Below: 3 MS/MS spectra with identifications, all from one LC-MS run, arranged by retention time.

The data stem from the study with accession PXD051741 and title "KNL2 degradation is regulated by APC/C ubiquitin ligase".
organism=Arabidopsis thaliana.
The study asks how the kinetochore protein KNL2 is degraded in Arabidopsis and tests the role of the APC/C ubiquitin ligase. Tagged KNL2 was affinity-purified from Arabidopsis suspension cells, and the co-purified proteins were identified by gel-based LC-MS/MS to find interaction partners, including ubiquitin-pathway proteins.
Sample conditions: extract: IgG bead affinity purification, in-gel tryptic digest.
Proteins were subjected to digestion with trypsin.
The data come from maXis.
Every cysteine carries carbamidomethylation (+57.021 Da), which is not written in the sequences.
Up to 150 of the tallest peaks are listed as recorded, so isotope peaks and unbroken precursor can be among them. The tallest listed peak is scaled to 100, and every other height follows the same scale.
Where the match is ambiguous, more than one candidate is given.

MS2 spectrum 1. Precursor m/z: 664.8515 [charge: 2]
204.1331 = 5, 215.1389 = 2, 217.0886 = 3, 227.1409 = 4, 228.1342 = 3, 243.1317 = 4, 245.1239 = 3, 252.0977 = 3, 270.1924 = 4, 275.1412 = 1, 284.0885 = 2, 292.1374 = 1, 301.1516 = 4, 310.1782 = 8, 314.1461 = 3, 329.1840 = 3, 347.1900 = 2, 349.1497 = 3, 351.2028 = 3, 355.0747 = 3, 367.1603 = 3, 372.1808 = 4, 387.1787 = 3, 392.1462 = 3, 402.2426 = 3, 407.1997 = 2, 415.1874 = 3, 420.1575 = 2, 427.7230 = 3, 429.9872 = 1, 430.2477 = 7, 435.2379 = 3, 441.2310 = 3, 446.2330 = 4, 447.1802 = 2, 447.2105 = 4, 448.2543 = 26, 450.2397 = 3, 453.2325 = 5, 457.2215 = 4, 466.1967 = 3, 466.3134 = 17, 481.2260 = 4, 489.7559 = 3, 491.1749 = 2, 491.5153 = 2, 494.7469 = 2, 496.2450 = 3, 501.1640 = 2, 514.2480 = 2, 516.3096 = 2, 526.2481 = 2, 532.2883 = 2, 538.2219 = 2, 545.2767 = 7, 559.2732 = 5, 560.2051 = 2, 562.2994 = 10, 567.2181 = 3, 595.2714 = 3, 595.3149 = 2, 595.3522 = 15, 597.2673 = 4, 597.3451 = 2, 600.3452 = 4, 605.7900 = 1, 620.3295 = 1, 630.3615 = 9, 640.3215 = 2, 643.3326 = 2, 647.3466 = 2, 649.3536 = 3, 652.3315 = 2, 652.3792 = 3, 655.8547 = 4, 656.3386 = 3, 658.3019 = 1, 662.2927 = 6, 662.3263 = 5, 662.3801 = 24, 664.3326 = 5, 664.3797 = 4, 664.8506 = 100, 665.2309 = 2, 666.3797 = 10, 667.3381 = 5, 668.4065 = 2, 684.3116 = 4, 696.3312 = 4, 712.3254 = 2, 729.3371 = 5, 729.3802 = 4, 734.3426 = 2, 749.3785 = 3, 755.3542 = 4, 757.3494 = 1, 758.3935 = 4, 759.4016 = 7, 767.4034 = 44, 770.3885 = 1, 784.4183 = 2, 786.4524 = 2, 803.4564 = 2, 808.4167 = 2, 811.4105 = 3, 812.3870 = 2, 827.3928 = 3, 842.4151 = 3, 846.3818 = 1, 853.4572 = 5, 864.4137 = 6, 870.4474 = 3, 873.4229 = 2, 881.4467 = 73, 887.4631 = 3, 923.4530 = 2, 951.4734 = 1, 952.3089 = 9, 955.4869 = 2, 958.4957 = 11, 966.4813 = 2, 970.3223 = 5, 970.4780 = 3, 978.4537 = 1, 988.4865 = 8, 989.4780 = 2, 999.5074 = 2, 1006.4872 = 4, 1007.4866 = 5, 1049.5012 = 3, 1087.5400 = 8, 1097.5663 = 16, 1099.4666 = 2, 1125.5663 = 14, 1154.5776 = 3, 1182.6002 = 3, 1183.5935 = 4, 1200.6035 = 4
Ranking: {"RLPVEGDNPFGK": "99%"}
Order not fixed by the main ion series: R1-L2, P3-V4
Identified fragments: 664.85 precursor^2+, 881.45 b8, 767.40 b7, 448.25 y4, 466.31 b4, 1097.57 a10, 595.35 b5, 1125.57 b10, 562.30 y5, 430.25 y4-H2O, 545.28 y5-NH3, 864.41 b8-NH3, 204.13 y2, 853.46 a8, 1183.59 b11 13C, 270.19 b2, 655.85 precursor-H2O^2+, 656.34 precursor-NH3^2+, 441.23 b8^2+, 489.76 b9^2+, 1182.60 b11, 652.38 b6, 351.20 y3, 1154.58 y11-H2O, 734.34 y7

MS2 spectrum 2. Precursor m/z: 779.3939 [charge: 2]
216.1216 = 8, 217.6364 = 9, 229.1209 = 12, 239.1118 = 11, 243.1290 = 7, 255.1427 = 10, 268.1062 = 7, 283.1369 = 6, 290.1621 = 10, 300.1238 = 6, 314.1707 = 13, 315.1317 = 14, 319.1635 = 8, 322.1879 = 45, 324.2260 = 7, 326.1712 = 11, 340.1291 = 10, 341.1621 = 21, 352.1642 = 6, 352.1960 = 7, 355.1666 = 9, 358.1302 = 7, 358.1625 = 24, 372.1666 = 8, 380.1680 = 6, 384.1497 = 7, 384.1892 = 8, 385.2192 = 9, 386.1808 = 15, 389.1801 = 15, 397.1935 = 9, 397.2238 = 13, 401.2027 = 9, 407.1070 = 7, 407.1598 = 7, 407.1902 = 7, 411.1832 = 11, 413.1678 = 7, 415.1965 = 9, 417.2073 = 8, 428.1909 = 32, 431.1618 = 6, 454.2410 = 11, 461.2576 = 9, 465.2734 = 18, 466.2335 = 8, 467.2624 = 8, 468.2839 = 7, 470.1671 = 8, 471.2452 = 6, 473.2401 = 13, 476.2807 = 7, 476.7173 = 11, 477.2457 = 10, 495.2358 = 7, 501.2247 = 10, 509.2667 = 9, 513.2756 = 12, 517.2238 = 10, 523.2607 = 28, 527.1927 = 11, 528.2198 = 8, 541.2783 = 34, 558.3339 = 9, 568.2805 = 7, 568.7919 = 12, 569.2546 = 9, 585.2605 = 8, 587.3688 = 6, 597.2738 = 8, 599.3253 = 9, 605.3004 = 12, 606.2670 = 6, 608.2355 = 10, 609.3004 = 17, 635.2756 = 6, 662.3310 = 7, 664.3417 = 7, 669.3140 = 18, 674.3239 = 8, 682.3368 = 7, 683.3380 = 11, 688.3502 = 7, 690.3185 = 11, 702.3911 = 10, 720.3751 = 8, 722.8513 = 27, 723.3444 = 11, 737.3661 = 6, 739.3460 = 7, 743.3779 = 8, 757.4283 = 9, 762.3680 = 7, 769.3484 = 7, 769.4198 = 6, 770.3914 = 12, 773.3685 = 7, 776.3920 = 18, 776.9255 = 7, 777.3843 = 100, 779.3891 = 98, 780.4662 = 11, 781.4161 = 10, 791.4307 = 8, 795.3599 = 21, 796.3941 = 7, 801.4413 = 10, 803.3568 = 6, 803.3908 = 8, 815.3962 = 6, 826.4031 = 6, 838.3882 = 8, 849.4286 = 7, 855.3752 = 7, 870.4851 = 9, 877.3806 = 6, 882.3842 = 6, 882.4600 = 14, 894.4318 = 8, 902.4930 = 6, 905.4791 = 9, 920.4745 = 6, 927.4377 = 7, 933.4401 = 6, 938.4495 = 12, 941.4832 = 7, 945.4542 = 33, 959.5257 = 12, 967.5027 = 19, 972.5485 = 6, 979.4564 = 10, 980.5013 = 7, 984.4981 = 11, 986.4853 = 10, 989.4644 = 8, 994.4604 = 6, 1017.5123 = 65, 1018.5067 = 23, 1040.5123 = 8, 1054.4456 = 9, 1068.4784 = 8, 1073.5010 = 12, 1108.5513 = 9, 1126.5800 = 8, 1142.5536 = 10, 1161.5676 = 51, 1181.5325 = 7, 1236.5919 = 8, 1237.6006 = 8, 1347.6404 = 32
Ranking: {"LPWGSPAANNLDFR": "99%"}
Order not fixed by the main ion series: A8-N9, N10-D12, F13-R14
Identified fragments: 779.39 precursor^2+, 1017.51 y9, 1161.57 y11, 322.19 y2, 541.28 b5, 1347.64 y12, 428.19 int PWGS, 523.26 b5-H2O, 722.85 y13^2+, 1018.51 y9 13C, 341.16 int PWG, 397.22 b3, 770.39 precursor-H2O^2+, 454.24 b4, 509.27 y9^2+, 674.32 y12^2+, 1236.59 b12, 1237.60 b12 13C, 894.43 b9, 849.43 y7, 664.34 y5, 920.47 y8

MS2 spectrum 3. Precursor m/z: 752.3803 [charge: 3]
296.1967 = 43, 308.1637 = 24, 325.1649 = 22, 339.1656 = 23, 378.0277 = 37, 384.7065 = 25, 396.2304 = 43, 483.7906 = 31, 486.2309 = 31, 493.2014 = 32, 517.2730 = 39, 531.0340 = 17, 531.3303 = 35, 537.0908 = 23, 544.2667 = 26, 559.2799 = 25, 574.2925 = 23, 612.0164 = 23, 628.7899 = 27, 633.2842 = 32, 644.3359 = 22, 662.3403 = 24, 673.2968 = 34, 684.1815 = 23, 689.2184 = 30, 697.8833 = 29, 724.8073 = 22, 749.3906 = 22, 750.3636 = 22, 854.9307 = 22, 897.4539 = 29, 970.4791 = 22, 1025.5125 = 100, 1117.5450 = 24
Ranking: {"EFNLESLGIGGLGAEFADIFR": "90%"}
Order not fixed by the main ion series: E1-E5, S6-G11, G13-A14, F16-R21
Identified fragments: 1025.51 y9, 633.28 b5, 486.23 b4-H2O, 897.45 y7, 384.71 y6^2+, 1117.55 b11